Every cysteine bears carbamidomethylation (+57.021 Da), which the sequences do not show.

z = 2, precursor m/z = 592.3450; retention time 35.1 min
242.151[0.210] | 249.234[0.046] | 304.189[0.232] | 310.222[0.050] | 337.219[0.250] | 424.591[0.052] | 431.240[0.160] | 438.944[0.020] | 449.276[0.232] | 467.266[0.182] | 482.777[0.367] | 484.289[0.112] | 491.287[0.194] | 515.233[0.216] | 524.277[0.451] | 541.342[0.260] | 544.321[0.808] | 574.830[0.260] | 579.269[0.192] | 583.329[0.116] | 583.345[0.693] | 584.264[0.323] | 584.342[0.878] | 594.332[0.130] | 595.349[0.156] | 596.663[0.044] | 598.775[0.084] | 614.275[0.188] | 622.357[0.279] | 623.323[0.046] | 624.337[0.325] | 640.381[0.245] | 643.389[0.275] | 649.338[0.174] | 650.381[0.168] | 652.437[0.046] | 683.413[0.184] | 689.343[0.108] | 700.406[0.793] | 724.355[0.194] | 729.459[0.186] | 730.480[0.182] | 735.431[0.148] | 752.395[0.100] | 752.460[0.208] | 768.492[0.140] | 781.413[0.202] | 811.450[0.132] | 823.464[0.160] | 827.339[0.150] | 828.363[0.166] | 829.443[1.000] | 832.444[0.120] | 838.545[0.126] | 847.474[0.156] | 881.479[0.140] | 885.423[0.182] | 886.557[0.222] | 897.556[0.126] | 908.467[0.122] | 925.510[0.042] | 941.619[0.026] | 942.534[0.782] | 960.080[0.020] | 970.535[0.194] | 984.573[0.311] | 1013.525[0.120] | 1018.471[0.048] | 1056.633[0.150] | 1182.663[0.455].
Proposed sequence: QLLEGVLQGAR 99%
Modified residues: none
Molecular formula: C51H90N16O16
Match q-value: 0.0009
From protein: Radical SAM core domain-containing protein (CHLRE_01g043000v5, A0A2K3E7K7)
Species: Chlamydomonas reinhardtii
Assignments: b2 at 242.151; b3-H2O at 337.219; y4 at 431.240; b5-NH3 at 524.277; y5 at 544.321; prec-H2O++ at 583.345; b6-H2O at 622.357; y6 at 643.389; y7 at 700.406; b7-H2O at 735.431; y8-H2O at 811.450; y8 at 829.443; y9-NH3 at 925.510; y9 at 942.534

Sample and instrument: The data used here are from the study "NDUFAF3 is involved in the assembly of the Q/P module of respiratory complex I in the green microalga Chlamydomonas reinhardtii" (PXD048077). Sample: Chlamydomonas reinhardtii. Sample conditions: material: purified mitochondria; extract: immunoprecipitation eluate. The digestion used trypsin. Tandem mass spectra were obtained on Q Exactive.